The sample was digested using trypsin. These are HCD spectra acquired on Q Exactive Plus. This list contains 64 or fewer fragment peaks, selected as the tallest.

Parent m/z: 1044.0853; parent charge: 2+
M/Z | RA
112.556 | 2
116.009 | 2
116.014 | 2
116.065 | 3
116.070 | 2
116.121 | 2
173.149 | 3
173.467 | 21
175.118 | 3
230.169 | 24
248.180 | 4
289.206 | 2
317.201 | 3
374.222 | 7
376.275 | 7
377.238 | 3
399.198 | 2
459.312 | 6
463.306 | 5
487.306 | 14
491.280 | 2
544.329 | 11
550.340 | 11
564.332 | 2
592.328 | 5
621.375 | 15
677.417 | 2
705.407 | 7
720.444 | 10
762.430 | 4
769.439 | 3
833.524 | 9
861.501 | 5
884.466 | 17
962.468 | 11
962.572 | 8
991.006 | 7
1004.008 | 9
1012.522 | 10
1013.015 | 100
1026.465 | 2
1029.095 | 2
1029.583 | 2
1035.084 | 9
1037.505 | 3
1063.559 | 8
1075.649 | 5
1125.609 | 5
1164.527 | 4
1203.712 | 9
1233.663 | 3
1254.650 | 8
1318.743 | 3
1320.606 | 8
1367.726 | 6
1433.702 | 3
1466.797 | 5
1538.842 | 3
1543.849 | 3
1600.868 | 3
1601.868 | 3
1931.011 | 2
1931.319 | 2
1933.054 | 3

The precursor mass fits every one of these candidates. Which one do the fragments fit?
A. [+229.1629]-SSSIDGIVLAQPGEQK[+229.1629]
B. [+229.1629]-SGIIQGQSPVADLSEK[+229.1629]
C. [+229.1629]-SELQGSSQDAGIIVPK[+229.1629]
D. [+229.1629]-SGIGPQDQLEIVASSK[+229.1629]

D fits best. For the b and y ions, the match counts are 2 for A, 5 for B, 2 for C and 23 for D.

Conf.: 0.99
Fragment annotation: y1 (376.275); y2 (463.306); y3 (550.340); y4 (621.375); y5 (720.444); y6 (833.524); y7 (962.572); y8 (1075.649); y9 (1203.712); y10 (1318.743); y12 (1543.849); y13 (1600.868); b1 (317.201); b2 (374.222); b3 (487.306); b4 (544.329); b6 (769.439); b7 (884.466); b8 (1012.522); b9 (1125.609); b10 (1254.650); b11 (1367.726); b12 (1466.797); a1 (289.206); a3 (459.312); parent-H2O^2+ (1035.084); whole tag (230.169); y13 isotope (1601.868)
Probable second peptide in the scan: [+229.1629]-FNTIGVSDGISM[+15.9949]GTTGMR (2+, m/z 1045.02): y1 (175.118); b2 (491.280); b3 (592.328); b4 (705.407); b5 (762.430); b6 (861.501); y10 (1026.465); b8 (1063.559); b10 (1233.663)